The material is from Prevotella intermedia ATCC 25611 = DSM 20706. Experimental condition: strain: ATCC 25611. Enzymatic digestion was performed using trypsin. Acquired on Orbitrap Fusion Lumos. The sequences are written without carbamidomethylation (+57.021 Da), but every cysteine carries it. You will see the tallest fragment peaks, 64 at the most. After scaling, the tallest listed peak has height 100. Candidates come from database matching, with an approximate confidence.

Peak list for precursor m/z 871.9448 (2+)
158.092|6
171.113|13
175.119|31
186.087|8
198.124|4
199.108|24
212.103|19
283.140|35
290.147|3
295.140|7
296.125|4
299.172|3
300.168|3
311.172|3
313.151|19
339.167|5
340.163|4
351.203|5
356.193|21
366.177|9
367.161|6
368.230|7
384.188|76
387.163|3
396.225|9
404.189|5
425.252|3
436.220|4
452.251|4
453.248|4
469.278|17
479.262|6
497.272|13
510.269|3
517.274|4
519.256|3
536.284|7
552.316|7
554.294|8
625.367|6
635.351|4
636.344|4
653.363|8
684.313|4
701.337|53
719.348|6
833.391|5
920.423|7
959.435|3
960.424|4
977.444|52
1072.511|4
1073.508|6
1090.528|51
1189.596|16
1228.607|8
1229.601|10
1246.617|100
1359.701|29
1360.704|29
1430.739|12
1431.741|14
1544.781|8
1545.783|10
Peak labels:
175.12: y1
290.15: y2
404.19: y3
517.27: y4
719.35: y5
833.39: y6
920.42: y7
977.44: y8
1090.53: y9
1189.60: y10
1246.62: y11
1359.70: y12
1430.74: y13
1544.78: y14
199.11: b2
313.15: b3
384.19: b4
497.27: b5
554.29: b6
653.36: b7
158.09: y1-NH3
387.16: y3-NH3
701.34: y5-H2O
959.44: y8-H2O
960.42: y8-NH3
1072.51: y9-H2O
1073.51: y9-NH3
1228.61: y11-H2O
1229.60: y11-NH3
295.14: b3-H2O
296.13: b3-NH3
366.18: b4-H2O
367.16: b4-NH3
479.26: b5-H2O
536.28: b6-H2O
635.35: b7-H2O
171.11: a2
356.19: a4
469.28: a5
625.37: a7
186.09: internal NA
212.10: internal PN
283.14: internal PNA
299.17: internal NAI
396.23: internal PNAI
453.25: internal PNAIG
552.32: internal PNAIGV
1360.70: y12 iso1
1431.74: y13 iso1
1545.78: y14 iso1
Proposed peptide: TPNAIGVIGSNW(+15.99)LNDR [90%]
Modified residues: oxidation on W12
Calculated monoisotopic mass: 1741.8747 Da
Error: +0.2 ppm
Bond coverage: 14 of 15
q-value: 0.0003
Measured neutral mass: 1741.875 Da
Residues the ladder does not order: T1-P2